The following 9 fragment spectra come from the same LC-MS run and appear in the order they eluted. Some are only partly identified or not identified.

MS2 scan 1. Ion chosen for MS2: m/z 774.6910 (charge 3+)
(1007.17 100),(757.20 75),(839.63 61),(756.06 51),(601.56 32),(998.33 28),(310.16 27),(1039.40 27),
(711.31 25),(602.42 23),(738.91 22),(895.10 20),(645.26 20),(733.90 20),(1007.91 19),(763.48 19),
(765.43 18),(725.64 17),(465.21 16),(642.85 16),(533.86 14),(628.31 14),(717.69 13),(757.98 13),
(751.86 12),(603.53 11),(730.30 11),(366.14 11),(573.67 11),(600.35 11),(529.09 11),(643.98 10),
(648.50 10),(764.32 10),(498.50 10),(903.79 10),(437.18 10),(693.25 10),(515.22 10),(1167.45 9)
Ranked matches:
1) YSEHQPIGTAAQGGGADEKDYK (90%)
Observed mass: 2321.051 Da
Fragment annotation:
(1007.17 100) = b20++,(757.20 75) = n/a,(839.63 61) = y17++,(756.06 51) = n/a,(601.56 32) = n/a,(998.33 28) = n/a,(310.16 27) = y2,(1039.40 27) = y10,
(711.31 25) = n/a,(602.42 23) = n/a,(738.91 22) = n/a,(895.10 20) = n/a,(645.26 20) = b5,(733.90 20) = n/a,(1007.91 19) = n/a,(763.48 19) = b16++,
(765.43 18) = n/a,(725.64 17) = n/a,(465.21 16) = n/a,(642.85 16) = n/a,(533.86 14) = n/a,(628.31 14) = b5-NH3,(717.69 13) = n/a,(757.98 13) = n/a,
(751.86 12) = n/a,(603.53 11) = n/a,(730.30 11) = n/a,(366.14 11) = n/a,(573.67 11) = n/a,(600.35 11) = n/a,(529.09 11) = n/a,(643.98 10) = n/a,
(648.50 10) = y19+++,(764.32 10) = n/a,(498.50 10) = n/a,(903.79 10) = y18++,(437.18 10) = n/a,(693.25 10) = n/a,(515.22 10) = n/a,(1167.45 9) = y11

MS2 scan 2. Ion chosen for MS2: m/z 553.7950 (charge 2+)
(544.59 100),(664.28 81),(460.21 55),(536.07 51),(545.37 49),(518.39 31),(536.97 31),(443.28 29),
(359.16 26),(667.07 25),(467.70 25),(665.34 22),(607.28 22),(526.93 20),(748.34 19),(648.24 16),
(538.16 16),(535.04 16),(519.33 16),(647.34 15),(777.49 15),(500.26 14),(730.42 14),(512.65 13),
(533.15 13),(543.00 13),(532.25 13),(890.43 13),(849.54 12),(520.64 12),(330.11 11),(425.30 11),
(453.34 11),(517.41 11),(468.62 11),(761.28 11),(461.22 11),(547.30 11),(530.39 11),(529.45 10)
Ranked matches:
1) LSELGFTPSR (99%)
Observed mass: 1105.575 Da
Fragment annotation:
(544.59 100) = prec-H2O++,(664.28 81) = y6,(460.21 55) = y4,(536.07 51) = n/a,(545.37 49) = n/a,(518.39 31) = n/a,(536.97 31) = n/a,(443.28 29) = b4,
(359.16 26) = y3,(667.07 25) = n/a,(467.70 25) = n/a,(665.34 22) = y6 13C,(607.28 22) = y5,(526.93 20) = n/a,(748.34 19) = b7,(648.24 16) = n/a,
(538.16 16) = n/a,(535.04 16) = n/a,(519.33 16) = n/a,(647.34 15) = b6,(777.49 15) = y7,(500.26 14) = b5,(730.42 14) = b7-H2O,(512.65 13) = n/a,
(533.15 13) = n/a,(543.00 13) = n/a,(532.25 13) = n/a,(890.43 13) = n/a,(849.54 12) = n/a,(520.64 12) = n/a,(330.11 11) = b3,(425.30 11) = b4-H2O,
(453.34 11) = n/a,(517.41 11) = n/a,(468.62 11) = n/a,(761.28 11) = n/a,(461.22 11) = y4 13C,(547.30 11) = n/a,(530.39 11) = n/a,(529.45 10) = n/a

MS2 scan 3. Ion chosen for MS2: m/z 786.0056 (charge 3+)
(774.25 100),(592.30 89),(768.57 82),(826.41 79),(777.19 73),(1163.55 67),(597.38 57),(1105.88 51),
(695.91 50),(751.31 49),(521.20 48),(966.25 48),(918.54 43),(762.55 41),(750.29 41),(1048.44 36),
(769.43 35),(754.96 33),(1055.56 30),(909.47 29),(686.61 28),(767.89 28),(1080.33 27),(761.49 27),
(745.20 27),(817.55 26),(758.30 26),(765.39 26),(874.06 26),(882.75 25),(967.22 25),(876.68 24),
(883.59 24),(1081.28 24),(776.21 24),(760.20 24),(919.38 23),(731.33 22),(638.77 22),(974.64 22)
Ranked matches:
1) EGIC[Carbamidomethyl]GSC[Carbamidomethyl]AMNIDGDNGLAC[Carbamidomethyl]LTK (90%)
Observed mass: 2354.995 Da
Fragment annotation:
(774.25 100) = n/a,(592.30 89) = y5,(768.57 82) = n/a,(826.41 79) = b16++,(777.19 73) = n/a,(1163.55 67) = y11,(597.38 57) = b11++,(1105.88 51) = b21++,
(695.91 50) = y13++,(751.31 49) = n/a,(521.20 48) = y4,(966.25 48) = b9,(918.54 43) = b18++,(762.55 41) = y7,(750.29 41) = n/a,(1048.44 36) = y10,
(769.43 35) = n/a,(754.96 33) = n/a,(1055.56 30) = n/a,(909.47 29) = b18-H2O++,(686.61 28) = n/a,(767.89 28) = n/a,(1080.33 27) = b10,(761.49 27) = y14++,
(745.20 27) = n/a,(817.55 26) = n/a,(758.30 26) = n/a,(765.39 26) = n/a,(874.06 26) = n/a,(882.75 25) = b17++,(967.22 25) = b9 13C,(876.68 24) = y16++,
(883.59 24) = n/a,(1081.28 24) = n/a,(776.21 24) = n/a,(760.20 24) = n/a,(919.38 23) = n/a,(731.33 22) = n/a,(638.77 22) = y12++,(974.64 22) = n/a

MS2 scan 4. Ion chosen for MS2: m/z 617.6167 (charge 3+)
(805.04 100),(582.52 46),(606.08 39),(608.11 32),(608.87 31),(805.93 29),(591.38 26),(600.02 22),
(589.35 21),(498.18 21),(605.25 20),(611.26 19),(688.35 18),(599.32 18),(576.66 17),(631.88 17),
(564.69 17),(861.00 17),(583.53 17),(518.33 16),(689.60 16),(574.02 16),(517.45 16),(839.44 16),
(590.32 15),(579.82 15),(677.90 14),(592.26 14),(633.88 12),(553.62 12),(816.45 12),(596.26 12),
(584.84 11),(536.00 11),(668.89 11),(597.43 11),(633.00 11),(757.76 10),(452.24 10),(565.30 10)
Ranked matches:
1) M[Oxidation]TNFYTNFQVDEIGR (60%)
2) anything else (40%)
Observed mass: 1849.828 Da
Fragment annotation:
(805.04 100) = n/a,(582.52 46) = b9++,(606.08 39) = n/a,(608.11 32) = n/a,(608.87 31) = n/a,(805.93 29) = n/a,(591.38 26) = n/a,(600.02 22) = n/a,
(589.35 21) = y5,(498.18 21) = n/a,(605.25 20) = n/a,(611.26 19) = n/a,(688.35 18) = y6,(599.32 18) = n/a,(576.66 17) = n/a,(631.88 17) = b10++,
(564.69 17) = n/a,(861.00 17) = n/a,(583.53 17) = n/a,(518.33 16) = b8++,(689.60 16) = n/a,(574.02 16) = n/a,(517.45 16) = n/a,(839.44 16) = n/a,
(590.32 15) = n/a,(579.82 15) = n/a,(677.90 14) = n/a,(592.26 14) = n/a,(633.88 12) = n/a,(553.62 12) = n/a,(816.45 12) = y7,(596.26 12) = n/a,
(584.84 11) = n/a,(536.00 11) = n/a,(668.89 11) = n/a,(597.43 11) = n/a,(633.00 11) = n/a,(757.76 10) = n/a,(452.24 10) = n/a,(565.30 10) = n/a

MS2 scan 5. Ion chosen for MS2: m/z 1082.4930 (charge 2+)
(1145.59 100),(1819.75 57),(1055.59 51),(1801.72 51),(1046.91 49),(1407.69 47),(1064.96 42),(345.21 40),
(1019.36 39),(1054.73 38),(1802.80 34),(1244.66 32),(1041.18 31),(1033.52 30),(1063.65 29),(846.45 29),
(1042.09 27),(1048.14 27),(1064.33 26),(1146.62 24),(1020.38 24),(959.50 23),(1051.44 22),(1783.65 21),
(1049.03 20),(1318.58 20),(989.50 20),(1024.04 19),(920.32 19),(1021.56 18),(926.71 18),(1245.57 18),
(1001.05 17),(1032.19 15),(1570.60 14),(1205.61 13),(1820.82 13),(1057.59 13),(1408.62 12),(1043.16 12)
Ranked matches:
1) AMM[Oxidation]DEYYVGEIDATTIPTK (45%)
2) AM[Oxidation]MDEYYVGEIDATTIPTK (45%)
The site of the modification is ambiguous.
Observed mass: 2162.971 Da
Fragment annotation for the first candidate:
(1145.59 100) = y11,(1819.75 57) = b16,(1055.59 51) = n/a,(1801.72 51) = b16-H2O,(1046.91 49) = y18++,(1407.69 47) = y13,(1064.96 42) = n/a,(345.21 40) = y3,
(1019.36 39) = b8,(1054.73 38) = n/a,(1802.80 34) = b16-H2O 13C,(1244.66 32) = y12,(1041.18 31) = n/a,(1033.52 30) = n/a,(1063.65 29) = n/a,(846.45 29) = y8,
(1042.09 27) = n/a,(1048.14 27) = n/a,(1064.33 26) = n/a,(1146.62 24) = y11 13C,(1020.38 24) = b8 13C,(959.50 23) = y9,(1051.44 22) = n/a,(1783.65 21) = n/a,
(1049.03 20) = n/a,(1318.58 20) = b11,(989.50 20) = n/a,(1024.04 19) = n/a,(920.32 19) = b7,(1021.56 18) = n/a,(926.71 18) = n/a,(1245.57 18) = y12 13C,
(1001.05 17) = n/a,(1032.19 15) = n/a,(1570.60 14) = y14,(1205.61 13) = b10,(1820.82 13) = b16 13C,(1057.59 13) = n/a,(1408.62 12) = y13 13C,(1043.16 12) = n/a

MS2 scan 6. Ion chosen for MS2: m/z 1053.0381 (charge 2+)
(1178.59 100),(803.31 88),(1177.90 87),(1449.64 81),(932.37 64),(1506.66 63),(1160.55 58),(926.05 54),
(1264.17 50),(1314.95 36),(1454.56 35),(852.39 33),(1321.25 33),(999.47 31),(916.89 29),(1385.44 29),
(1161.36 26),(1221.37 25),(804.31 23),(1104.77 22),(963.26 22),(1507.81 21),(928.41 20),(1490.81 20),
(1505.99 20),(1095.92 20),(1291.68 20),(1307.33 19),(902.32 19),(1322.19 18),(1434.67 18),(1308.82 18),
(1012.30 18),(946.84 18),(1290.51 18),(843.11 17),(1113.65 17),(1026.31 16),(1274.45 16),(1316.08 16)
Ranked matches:
1) DWTNVVVAYEPVWAIGTGK (55%)
2) anything else (45%)
Observed mass: 2104.062 Da
Fragment annotation:
(1178.59 100) = n/a,(803.31 88) = n/a,(1177.90 87) = n/a,(1449.64 81) = n/a,(932.37 64) = n/a,(1506.66 63) = n/a,(1160.55 58) = n/a,(926.05 54) = n/a,
(1264.17 50) = n/a,(1314.95 36) = n/a,(1454.56 35) = n/a,(852.39 33) = y16++,(1321.25 33) = n/a,(999.47 31) = n/a,(916.89 29) = n/a,(1385.44 29) = n/a,
(1161.36 26) = n/a,(1221.37 25) = n/a,(804.31 23) = n/a,(1104.77 22) = n/a,(963.26 22) = n/a,(1507.81 21) = n/a,(928.41 20) = y9,(1490.81 20) = n/a,
(1505.99 20) = n/a,(1095.92 20) = n/a,(1291.68 20) = y12,(1307.33 19) = n/a,(902.32 19) = n/a,(1322.19 18) = n/a,(1434.67 18) = n/a,(1308.82 18) = n/a,
(1012.30 18) = n/a,(946.84 18) = n/a,(1290.51 18) = n/a,(843.11 17) = n/a,(1113.65 17) = n/a,(1026.31 16) = n/a,(1274.45 16) = n/a,(1316.08 16) = n/a

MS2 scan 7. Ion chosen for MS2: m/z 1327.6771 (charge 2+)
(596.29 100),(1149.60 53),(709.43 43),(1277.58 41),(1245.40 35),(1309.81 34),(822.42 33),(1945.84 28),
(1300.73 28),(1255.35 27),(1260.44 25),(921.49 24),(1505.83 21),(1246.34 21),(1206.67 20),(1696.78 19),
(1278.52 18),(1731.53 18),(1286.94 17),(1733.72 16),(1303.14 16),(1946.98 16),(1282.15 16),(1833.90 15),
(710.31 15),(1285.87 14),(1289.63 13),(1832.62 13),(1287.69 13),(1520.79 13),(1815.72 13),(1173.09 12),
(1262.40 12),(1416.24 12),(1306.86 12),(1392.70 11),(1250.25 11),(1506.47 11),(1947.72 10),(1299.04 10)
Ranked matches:
1) GFMADDQLAEALDGADLVIIPAGVPR (90%)
Observed mass: 2653.340 Da
Fragment annotation:
(596.29 100) = y6,(1149.60 53) = y11,(709.43 43) = y7,(1277.58 41) = y13,(1245.40 35) = b12-NH3,(1309.81 34) = n/a,(822.42 33) = y8,(1945.84 28) = b19,
(1300.73 28) = n/a,(1255.35 27) = n/a,(1260.44 25) = n/a,(921.49 24) = y9,(1505.83 21) = y15,(1246.34 21) = b12-NH3 13C,(1206.67 20) = n/a,(1696.78 19) = n/a,
(1278.52 18) = y13 13C,(1731.53 18) = n/a,(1286.94 17) = n/a,(1733.72 16) = b17,(1303.14 16) = n/a,(1946.98 16) = b19 13C,(1282.15 16) = n/a,(1833.90 15) = n/a,
(710.31 15) = y7 13C,(1285.87 14) = n/a,(1289.63 13) = n/a,(1832.62 13) = n/a,(1287.69 13) = n/a,(1520.79 13) = n/a,(1815.72 13) = b18-NH3,(1173.09 12) = n/a,
(1262.40 12) = b12,(1416.24 12) = n/a,(1306.86 12) = n/a,(1392.70 11) = y14,(1250.25 11) = n/a,(1506.47 11) = n/a,(1947.72 10) = n/a,(1299.04 10) = y25++

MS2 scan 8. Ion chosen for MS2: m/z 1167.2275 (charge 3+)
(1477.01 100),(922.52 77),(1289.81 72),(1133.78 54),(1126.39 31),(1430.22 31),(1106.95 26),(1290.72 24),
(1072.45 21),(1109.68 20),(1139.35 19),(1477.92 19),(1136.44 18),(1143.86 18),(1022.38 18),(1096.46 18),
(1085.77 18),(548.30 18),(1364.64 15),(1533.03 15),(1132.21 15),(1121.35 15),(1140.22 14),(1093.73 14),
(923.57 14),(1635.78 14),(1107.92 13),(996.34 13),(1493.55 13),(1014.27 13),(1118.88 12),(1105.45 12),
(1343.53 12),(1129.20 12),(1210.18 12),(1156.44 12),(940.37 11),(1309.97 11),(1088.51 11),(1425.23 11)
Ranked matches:
1) LVLVDTPLAPYFSEC[Carbamidomethyl]ITSEDLDDMNIEIMR (50%)
2) LVLVDTPLAPYFSEC[Carbamidomethyl]LTSEDLDDMNIEIMR (10%)
3) anything else (40%)
Mass alone cannot separate the I and L versions.
Observed mass: 3498.661 Da
Fragment annotation for the first candidate:
(1477.01 100) = b26++,(922.52 77) = b9,(1289.81 72) = y21++,(1133.78 54) = n/a,(1126.39 31) = b20++,(1430.22 31) = y24++,(1106.95 26) = n/a,(1290.72 24) = n/a,
(1072.45 21) = n/a,(1109.68 20) = n/a,(1139.35 19) = n/a,(1477.92 19) = n/a,(1136.44 18) = y9,(1143.86 18) = n/a,(1022.38 18) = n/a,(1096.46 18) = n/a,
(1085.77 18) = y18++,(548.30 18) = y4,(1364.64 15) = y11,(1533.03 15) = n/a,(1132.21 15) = n/a,(1121.35 15) = n/a,(1140.22 14) = n/a,(1093.73 14) = n/a,
(923.57 14) = b9 13C,(1635.78 14) = n/a,(1107.92 13) = n/a,(996.34 13) = n/a,(1493.55 13) = y12,(1014.27 13) = n/a,(1118.88 12) = n/a,(1105.45 12) = n/a,
(1343.53 12) = n/a,(1129.20 12) = n/a,(1210.18 12) = n/a,(1156.44 12) = n/a,(940.37 11) = n/a,(1309.97 11) = n/a,(1088.51 11) = n/a,(1425.23 11) = n/a

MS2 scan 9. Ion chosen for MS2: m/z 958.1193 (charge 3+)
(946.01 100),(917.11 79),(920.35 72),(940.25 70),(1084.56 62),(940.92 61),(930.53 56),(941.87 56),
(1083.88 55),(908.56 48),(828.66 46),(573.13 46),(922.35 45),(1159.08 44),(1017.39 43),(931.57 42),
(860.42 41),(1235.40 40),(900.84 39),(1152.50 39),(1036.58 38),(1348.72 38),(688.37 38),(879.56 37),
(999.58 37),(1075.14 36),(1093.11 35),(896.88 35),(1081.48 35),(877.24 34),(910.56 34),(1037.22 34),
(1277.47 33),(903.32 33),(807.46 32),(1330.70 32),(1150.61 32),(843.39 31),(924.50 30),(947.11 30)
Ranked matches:
1) YPNTYESIIATLC[Carbamidomethyl]ESLDTLDEPEAK (60%)
2) anything else (40%)
Observed mass: 2871.336 Da
Fragment annotation:
(946.01 100) = n/a,(917.11 79) = n/a,(920.35 72) = n/a,(940.25 70) = n/a,(1084.56 62) = n/a,(940.92 61) = n/a,(930.53 56) = n/a,(941.87 56) = n/a,
(1083.88 55) = n/a,(908.56 48) = n/a,(828.66 46) = b14++,(573.13 46) = y5,(922.35 45) = n/a,(1159.08 44) = n/a,(1017.39 43) = y9,(931.57 42) = n/a,
(860.42 41) = n/a,(1235.40 40) = n/a,(900.84 39) = n/a,(1152.50 39) = b10,(1036.58 38) = b18++,(1348.72 38) = n/a,(688.37 38) = y6,(879.56 37) = n/a,
(999.58 37) = n/a,(1075.14 36) = n/a,(1093.11 35) = b19++,(896.88 35) = y16++,(1081.48 35) = b9,(877.24 34) = n/a,(910.56 34) = n/a,(1037.22 34) = n/a,
(1277.47 33) = n/a,(903.32 33) = n/a,(807.46 32) = n/a,(1330.70 32) = n/a,(1150.61 32) = b20++,(843.39 31) = n/a,(924.50 30) = n/a,(947.11 30) = n/a

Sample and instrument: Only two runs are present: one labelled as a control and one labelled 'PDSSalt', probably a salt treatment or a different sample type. Proteins were digested with trypsin. Spectra were acquired by CID fragmentation. Fragment masses are of low resolution, good to about 0.5 m/z.